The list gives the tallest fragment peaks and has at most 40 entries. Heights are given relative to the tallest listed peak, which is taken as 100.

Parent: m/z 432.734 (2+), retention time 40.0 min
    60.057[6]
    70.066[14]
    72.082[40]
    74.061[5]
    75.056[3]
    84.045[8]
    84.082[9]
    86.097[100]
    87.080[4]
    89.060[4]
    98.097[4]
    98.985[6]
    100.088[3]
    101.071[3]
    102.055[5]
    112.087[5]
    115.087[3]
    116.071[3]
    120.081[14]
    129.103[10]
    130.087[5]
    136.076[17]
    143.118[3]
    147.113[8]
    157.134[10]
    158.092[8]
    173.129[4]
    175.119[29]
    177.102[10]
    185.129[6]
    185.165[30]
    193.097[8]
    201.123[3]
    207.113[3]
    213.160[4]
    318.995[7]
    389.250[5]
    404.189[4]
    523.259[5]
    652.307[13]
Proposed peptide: LVENSFR
Chance of being right: 0.50
Could also be: LVAYDQR, probability 0.10; something else, probability 0.40
More than one peptide fits the precursor and some of the fragments.
Measured neutral mass: 863.453 Da
Annotation, taking the likeliest candidate: 72.082 (immonium V) | 84.045 (immonium E-H2O) | 86.097 (immonium L/I) | 102.055 (immonium E) | 112.087 (immonium R-NH3) | 120.081 (immonium F) | 158.092 (y1-NH3) | 175.119 (y1) | 185.165 (a2) | 213.160 (b2) | 523.259 (y4) | 652.307 (y5)

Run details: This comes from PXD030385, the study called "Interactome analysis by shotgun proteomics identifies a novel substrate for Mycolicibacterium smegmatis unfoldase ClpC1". Organism(s): Mycolicibacterium smegmatis MC2 155. Conditions of this sample: strain: MC2155; treatment: anti-FLAG co-immunoprecipitation. Digestion of the proteins employed trypsin. Instrument for these spectra: Q Exactive.